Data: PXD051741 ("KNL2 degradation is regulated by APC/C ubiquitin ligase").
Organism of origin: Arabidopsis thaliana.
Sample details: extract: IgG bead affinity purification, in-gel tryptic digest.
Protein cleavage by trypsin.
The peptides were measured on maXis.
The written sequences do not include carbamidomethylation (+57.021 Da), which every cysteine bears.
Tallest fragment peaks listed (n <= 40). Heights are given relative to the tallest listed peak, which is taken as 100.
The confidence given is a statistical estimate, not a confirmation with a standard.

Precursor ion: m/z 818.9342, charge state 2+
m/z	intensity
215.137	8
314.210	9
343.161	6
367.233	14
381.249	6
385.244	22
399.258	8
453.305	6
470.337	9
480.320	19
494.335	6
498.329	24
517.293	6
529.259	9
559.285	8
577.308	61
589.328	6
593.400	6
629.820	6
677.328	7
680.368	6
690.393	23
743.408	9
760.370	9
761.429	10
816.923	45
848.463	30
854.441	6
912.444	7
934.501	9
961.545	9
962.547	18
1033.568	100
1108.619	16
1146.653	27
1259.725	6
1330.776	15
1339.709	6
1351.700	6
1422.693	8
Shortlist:
  SVVNEFLSAIPASFR - 0.90
Elemental formula: C75H117N19O22
Theoretical neutral mass: 1635.8621 Da
Precursor error: -5.0 ppm
Intensity explained: 31%
Cleavages seen: 7 of 14
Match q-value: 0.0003
Observed mass: 1635.854 Da
Interpreted peaks: 343.16 -> int. VNE; 385.24 -> int. LSAI; 529.26 -> b5; 577.31 -> y5; 690.39 -> y6; 761.43 -> y7; 848.46 -> y8; 961.55 -> y9; 1108.62 -> y10; 1351.70 -> y12